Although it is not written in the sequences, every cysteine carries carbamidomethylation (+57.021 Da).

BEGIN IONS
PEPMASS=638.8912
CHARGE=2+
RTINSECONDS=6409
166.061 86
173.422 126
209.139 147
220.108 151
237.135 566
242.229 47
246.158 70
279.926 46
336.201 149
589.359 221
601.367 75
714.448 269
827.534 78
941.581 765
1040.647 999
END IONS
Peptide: VHVNLLLLEAR - strong, 90% / VHVNLLLIEAR - very weak, 10%
Chemical formula: C58H101N17O15; Error: +1.2 ppm; Intensity explained: 88%; Cleavages seen: 7 of 10; Measured neutral mass: 1275.768 Da; Residues the ladder does not order: L7-E9, A10-R11
Labelled peaks for the leading candidate:
1040.647  y9
941.581  y8
237.135  b2
714.448  y6
589.359  y10++
336.201  b3
209.139  a2
827.534  y7
601.367  y5
246.158  y2

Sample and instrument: Sample organism: Homo sapiens. Sample conditions: strain: HepG2; material: cell lysate; extract: anti-Flag pull-down; time: 24 h after adenovirus. The digesting enzyme was trypsin. MS2 spectra: HCD, acquired on Orbitrap Fusion.